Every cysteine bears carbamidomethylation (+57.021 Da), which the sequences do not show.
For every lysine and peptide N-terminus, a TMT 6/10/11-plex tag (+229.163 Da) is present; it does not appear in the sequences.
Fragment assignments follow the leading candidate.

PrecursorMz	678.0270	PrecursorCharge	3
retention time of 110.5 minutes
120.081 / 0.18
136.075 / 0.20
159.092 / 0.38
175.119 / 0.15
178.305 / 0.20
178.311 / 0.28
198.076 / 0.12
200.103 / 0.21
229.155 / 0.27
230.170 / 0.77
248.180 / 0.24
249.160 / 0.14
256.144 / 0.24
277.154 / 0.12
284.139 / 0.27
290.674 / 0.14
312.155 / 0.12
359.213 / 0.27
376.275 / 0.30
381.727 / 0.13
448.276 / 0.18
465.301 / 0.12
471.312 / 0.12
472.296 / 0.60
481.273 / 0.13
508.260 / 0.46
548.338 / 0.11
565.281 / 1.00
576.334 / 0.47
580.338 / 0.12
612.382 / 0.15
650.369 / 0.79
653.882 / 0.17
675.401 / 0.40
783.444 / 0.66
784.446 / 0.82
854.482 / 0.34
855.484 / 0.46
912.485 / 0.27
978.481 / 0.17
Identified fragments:
* 175.119 = y1
* 612.382 = y6
* 912.485 = y9
* 448.276 = b2
* 576.334 = b3
* 675.401 = b4
* 548.338 = a3
* 120.081 = F immonium
* 159.092 = W immonium
* 230.170 = cleaved tag
Sequence: AFQVWCVGNEALVGPR - fairly confident, 90%
Modifications: only the fixed ones
Bonds covered: 6 of 15
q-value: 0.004
Neutral mass: 2031.059 Da

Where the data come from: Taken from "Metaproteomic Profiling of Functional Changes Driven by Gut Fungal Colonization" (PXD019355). Source species: Mus musculus. Experimental condition: material: jejunal tissue. Enzyme used for proteolysis: trypsin. Acquired on Orbitrap Fusion Lumos with HCD.